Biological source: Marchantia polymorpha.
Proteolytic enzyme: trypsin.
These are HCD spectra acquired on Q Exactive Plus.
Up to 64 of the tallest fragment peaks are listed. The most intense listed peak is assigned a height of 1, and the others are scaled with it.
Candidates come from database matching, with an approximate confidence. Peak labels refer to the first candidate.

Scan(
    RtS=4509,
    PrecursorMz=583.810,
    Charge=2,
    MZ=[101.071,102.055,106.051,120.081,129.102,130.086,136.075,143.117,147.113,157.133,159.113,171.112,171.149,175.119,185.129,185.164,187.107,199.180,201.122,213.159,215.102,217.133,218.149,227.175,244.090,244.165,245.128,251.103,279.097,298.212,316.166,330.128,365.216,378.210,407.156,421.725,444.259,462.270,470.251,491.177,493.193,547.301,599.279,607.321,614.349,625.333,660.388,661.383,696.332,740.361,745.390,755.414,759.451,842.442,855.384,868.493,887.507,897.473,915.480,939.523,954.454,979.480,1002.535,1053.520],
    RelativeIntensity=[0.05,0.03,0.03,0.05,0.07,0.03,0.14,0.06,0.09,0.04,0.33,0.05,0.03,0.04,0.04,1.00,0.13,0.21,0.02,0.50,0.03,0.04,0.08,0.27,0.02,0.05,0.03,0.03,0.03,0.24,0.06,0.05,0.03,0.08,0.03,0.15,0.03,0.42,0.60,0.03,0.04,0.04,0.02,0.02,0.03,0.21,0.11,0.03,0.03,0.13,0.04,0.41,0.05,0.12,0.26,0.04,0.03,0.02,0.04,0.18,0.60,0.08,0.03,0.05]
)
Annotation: a2 (185.164); y8 (954.454); b2 (213.159); y4 (462.270); y7 (855.384); y5 (625.333); Imm-Y (136.075); int. VD-CO (187.107); y6 (740.361); y1 (147.113); y2 (218.149); y1-H2O (129.102); int. PFA (316.166); Imm-F (120.081); int. VDD (330.128); y9 (1053.520); int. PF-CO (217.133); int. VDDY (493.193); int. PF (245.128); y1-NH3 (130.086); int. DY-CO (251.103); int. VD (215.102); int. DDYP (491.177); y3 (365.216); int. DY (279.097); y4-H2O (444.259); y2-NH3 (201.122)
Best candidate: LVVDDYPFAK, probability 99%
PTMs: none
Elemental formula: C56H83N11O16
Cleavages seen: 9 of 9
Order not shown by the fragments: none